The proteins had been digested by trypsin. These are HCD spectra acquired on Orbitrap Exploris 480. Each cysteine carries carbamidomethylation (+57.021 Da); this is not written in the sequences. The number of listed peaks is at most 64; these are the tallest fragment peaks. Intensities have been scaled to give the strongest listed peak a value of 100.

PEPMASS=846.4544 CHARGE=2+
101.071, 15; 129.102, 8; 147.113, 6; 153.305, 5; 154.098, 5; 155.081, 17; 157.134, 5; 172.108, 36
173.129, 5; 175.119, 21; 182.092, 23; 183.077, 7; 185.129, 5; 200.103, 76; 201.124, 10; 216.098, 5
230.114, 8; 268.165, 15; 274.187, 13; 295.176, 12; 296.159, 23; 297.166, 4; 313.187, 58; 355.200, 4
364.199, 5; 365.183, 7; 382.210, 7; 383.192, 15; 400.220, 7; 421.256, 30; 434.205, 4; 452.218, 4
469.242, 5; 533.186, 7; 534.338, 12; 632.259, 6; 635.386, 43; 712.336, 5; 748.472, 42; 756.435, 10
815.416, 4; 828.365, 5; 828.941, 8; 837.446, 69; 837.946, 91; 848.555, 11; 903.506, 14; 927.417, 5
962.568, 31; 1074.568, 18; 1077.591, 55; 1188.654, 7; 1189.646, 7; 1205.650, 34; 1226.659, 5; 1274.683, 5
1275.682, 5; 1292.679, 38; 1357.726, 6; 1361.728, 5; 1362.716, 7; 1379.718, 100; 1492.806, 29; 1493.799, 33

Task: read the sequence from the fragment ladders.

Precursor record: m/z 846.4544 | charge 2+ | neutral mass 1690.894 Da.

y ions in order from the C-terminus, measured from water plus a proton (19.018):
y1 175.119: +156.101 = R
y2 274.187: +99.068 = V
y3 421.256: +147.069 = F
y4 534.338: +113.082 = L/I
y5 635.386: +101.048 = T
y6 748.472: +113.086 = L/I
y8 962.568: +214.096 = possibly D + V (order not shown)
y9 1077.591: +115.023 = D
y10 1205.650: +128.059 = Q
y11 1292.679: +87.029 = S
y12 1379.718: +87.039 = S
y13 1492.806: +113.088 = L/I
Subtracting the last y ion from MH+: 199.10 = possibly A + Q (order not shown)

In the b series, reading runs from the N-terminus and begins at a proton (1.007):
b2 200.103: +199.096 = possibly A + Q (order not shown)
b3 313.187: +113.084 = L/I
b4 400.220: +87.033 = S

That gives [gap 199.096]LSSQD[gap 214.096]LTLFVR; these steps do not settle the rest. Mass does not tell L from I, so L stands for either.

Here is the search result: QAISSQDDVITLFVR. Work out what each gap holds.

199.096: QA, 199.096 by calculation
214.096: DV, 214.095 by calculation
Its calculated mass is 1690.889 Da, and the precursor gives 1690.894.

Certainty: almost certain
Assigned peaks: 175.119 -> y1 | 274.187 -> y2 | 421.256 -> y3 | 534.338 -> y4 | 635.386 -> y5 | 748.472 -> y6 | 962.568 -> y8 | 1077.591 -> y9 | 1205.650 -> y10 | 1292.679 -> y11 | 1379.718 -> y12 | 1492.806 -> y13 | 200.103 -> b2 | 313.187 -> b3 | 400.220 -> b4 | 1274.683 -> y11-H2O | 182.092 -> b2-H2O | 183.077 -> b2-NH3 | 295.176 -> b3-H2O | 296.159 -> b3-NH3 | 382.210 -> b4-H2O | 383.192 -> b4-NH3 | 469.242 -> b5-H2O | 101.071 -> a1 | 172.108 -> a2 | 837.446 -> prec-H2O++ | 837.946 -> prec-NH3++ | 157.134 -> int AI-CO | 173.129 -> int IS-CO | 185.129 -> int AI | 201.124 -> int IS | 216.098 -> int SQ | 1275.682 -> y11-H2O 13C | 1493.799 -> y13 13C